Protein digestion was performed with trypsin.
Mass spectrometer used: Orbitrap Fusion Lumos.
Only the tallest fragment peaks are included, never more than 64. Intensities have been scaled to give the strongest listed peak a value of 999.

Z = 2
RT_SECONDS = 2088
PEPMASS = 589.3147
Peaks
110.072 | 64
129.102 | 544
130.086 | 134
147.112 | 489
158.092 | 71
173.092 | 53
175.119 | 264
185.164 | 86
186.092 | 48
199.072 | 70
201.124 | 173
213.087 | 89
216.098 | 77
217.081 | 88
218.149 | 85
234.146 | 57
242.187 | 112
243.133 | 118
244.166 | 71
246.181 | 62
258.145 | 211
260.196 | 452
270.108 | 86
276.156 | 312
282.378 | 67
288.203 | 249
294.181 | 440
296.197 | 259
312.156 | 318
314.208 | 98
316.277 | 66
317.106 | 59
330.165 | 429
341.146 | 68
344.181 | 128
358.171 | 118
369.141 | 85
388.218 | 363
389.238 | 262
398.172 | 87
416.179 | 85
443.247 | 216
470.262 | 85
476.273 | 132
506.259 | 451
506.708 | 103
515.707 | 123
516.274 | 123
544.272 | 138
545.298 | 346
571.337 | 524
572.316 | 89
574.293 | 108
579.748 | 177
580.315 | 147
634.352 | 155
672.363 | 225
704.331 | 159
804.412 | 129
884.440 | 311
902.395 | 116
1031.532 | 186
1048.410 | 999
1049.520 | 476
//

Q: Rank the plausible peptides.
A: KGGDSVKPDFK, probability 99%

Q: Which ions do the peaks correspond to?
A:
129.10 y(1)-H2O
147.11 y(1)
1049.52 y(10)
506.26 y(4)
294.18 y(2)
884.44 b(9)
672.36 b(7)
634.35 y(5)
580.32 prec-H2O++
544.27 b(6)
130.09 y(1)-NH3
516.27 a(6)
358.17 b(4)
341.15 b(4)-NH3
317.11 int(GGDS)

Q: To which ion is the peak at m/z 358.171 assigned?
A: m/z 358.171 = b(4); the first 4 residues (KGGD), charge 1+.